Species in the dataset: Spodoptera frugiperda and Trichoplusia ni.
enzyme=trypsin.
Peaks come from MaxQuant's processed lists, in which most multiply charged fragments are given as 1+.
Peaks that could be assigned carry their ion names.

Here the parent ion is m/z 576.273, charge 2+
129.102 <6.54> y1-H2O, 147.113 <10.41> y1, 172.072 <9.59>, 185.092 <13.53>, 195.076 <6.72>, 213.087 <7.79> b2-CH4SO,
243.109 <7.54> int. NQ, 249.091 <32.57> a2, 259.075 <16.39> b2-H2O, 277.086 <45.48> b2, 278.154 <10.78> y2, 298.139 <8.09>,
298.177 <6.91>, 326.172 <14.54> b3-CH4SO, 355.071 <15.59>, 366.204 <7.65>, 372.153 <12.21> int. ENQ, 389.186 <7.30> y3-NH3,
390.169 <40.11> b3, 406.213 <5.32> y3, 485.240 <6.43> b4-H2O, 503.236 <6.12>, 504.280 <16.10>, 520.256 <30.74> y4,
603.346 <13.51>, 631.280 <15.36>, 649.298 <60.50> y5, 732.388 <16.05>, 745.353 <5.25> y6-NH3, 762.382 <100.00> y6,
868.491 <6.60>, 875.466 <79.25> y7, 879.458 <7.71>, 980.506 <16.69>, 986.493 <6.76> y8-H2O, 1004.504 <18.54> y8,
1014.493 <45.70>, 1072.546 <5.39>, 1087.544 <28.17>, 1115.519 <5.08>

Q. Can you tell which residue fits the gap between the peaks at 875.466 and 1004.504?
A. Between the peaks lies a gap of 129.038, matching glutamate (E), for which the residue mass is 129.043.

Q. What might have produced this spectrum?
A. M(ox)ELLENQMK (prob. 0.99)

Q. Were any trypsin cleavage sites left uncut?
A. No.

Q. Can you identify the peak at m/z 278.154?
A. m/z: 278.154 | Ion: y2 | Description: the last 2 residues (MK), charge 1+